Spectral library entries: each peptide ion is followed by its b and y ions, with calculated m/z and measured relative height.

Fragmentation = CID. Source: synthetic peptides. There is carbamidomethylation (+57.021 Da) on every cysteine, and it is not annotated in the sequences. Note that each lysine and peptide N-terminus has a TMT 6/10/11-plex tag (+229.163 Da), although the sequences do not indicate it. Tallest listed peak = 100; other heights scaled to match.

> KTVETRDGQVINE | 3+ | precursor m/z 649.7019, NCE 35
262.10	7	y2
294.22	3	b1^2
344.74	7	b2^2
375.19	3	y3
394.28	7	b3^2
458.80	21	b4^2
474.26	1	y4
509.32	3	b5^2
516.26	9	y9^2
587.43	9	b1
602.31	4	y5
644.88	4	b7^2
673.40	4	b8^2
737.42	46	b9^2
774.36	9	y7
787.54	100	b3
843.50	100	b11^2
900.52	34	b12^2
916.59	6	b4
1031.51	7	y9
1160.55	3	y10
1360.67	1	y12

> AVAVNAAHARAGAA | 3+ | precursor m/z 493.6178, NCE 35
301.21	2	b1
327.18	66	y7^2
362.70	20	y8^2
398.21	13	y9^2
400.28	7	b2
445.25	16	y5
455.24	21	y10^2
471.31	55	b3
482.28	17	b8^2
504.77	1	y11^2
516.29	64	y6
517.80	21	b9^2
540.29	1	y12^2
570.38	34	b4
589.82	2	y13^2
595.85	7	b10^2
631.37	2	b11^2
653.35	100	y7
659.88	12	b12^2
684.42	41	b5
695.40	14	b13^2
724.38	30	y8
755.46	21	b6
795.42	8	y9
826.50	40	b7
909.46	4	y10

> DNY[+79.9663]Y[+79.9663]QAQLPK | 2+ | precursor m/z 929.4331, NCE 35
345.20	7	b1
376.28	14	y1
459.24	3	b2
473.33	100	y2
586.41	22	y3
702.27	3	b3
714.47	9	y4
785.51	10	y5
913.57	3	y6
945.30	3	b4
1073.36	9	b5
1144.40	13	b6
1156.60	2	y7
1272.45	35	b7
1385.54	69	b8
1399.63	2	y8
1482.59	2	b9
1513.67	6	y9

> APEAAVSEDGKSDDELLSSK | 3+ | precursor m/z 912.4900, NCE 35
301.21	10	b1
376.28	7	y1
463.31	6	y2
527.30	10	b3
550.34	12	y3
598.34	6	b4
663.42	11	y4
669.38	7	b5
757.42	10	b11^2
768.45	11	b6
776.51	8	y5
790.45	3	y10^2
800.93	5	b12^2
818.96	100	y11^2
855.48	4	b7
858.45	42	b13^2
876.47	11	y12^2
905.55	13	y6
915.96	3	b14^2
941.00	2	y13^2
980.48	16	b15^2
984.52	21	b8
1020.58	19	y7
1034.05	6	y15^2
1037.02	9	b16^2
1069.57	10	y16^2
1093.57	13	b17^2
1099.55	41	b9
1105.08	14	y17^2
1135.60	3	y8
1137.08	4	b18^2
1156.57	2	b10
1169.60	2	y18^2
1180.60	3	b19^2
1218.13	91	y19^2
1222.64	6	y9
1636.92	3	y11

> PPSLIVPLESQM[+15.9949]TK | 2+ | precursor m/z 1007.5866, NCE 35
624.39	25	b4
737.48	62	b5
836.54	100	b6
839.45	12	y5
1175.72	12	b9
1178.63	62	y8
1277.70	25	y9
1390.81	12	b11

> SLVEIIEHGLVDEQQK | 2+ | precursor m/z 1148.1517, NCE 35
376.28	10	y1
430.29	16	b2
504.33	10	y2
529.35	23	b3
604.35	2	b9^2
632.39	18	y3
641.85	1	y9^2
658.40	83	b4
660.89	3	b10^2
710.42	2	b11^2
761.44	71	y4
762.91	18	y11^2
767.94	1	b12^2
771.48	69	b5
819.46	1	y12^2
876.46	40	y5
883.98	3	y13^2
884.57	56	b6
896.49	1	b14^2
933.51	4	y14^2
960.52	2	b15^2
975.53	27	y6
990.05	4	y15^2
1013.61	100	b7
1088.61	15	y7
1150.67	6	b8
1207.69	15	b9
1282.70	69	y9
1320.77	20	b10
1411.74	36	y10
1419.84	18	b11
1524.82	36	y11
1534.87	42	b12
1637.91	16	y12
1663.91	9	b13
1766.95	11	y13
1791.97	4	b14
1866.02	4	y14
1920.03	5	b15
1979.10	1	y15

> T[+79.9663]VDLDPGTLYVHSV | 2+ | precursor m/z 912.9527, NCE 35
342.18	6	y3
411.18	5	b1
438.23	1	y8^2
441.25	3	y4
486.76	2	y9^2
510.25	2	b2
544.27	10	y10^2
600.82	3	y11^2
604.31	4	y5
625.28	10	b3
658.33	4	y12^2
707.86	4	y13^2
717.39	5	y6
738.36	9	b4
810.90	23	b12^2
818.44	60	y7
853.39	100	b5
854.41	54	b13^2
875.46	21	y8
950.44	4	b6
972.51	70	y9
1007.46	1	b7
1087.54	7	y10
1108.51	3	b8
1200.63	5	y11
1221.60	3	b9
1315.65	2	y12
1384.66	4	b10
1414.72	3	y13
1483.73	11	b11

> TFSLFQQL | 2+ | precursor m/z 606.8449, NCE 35
260.16	24	y2
331.22	2	b1
388.22	17	y3
478.29	13	b2
535.29	22	y4
565.32	11	b3
648.37	4	y5
678.40	89	b4
735.40	7	y6
825.47	100	b5
882.47	2	y7
953.53	80	b6
1081.59	4	b7

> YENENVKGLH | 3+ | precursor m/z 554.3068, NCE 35
156.08	1	y1
269.16	1	y2
326.18	4	y3
342.22	2	y4^2
391.76	1	y5^2
393.23	2	b1
448.78	3	y6^2
513.30	1	y7^2
522.28	6	b2
570.32	1	y8^2
634.84	1	y9^2
636.32	3	b3
668.37	19	b7^2
683.44	4	y4
696.88	34	b8^2
753.42	100	b9^2
765.36	4	b4
879.40	3	b5
978.47	1	b6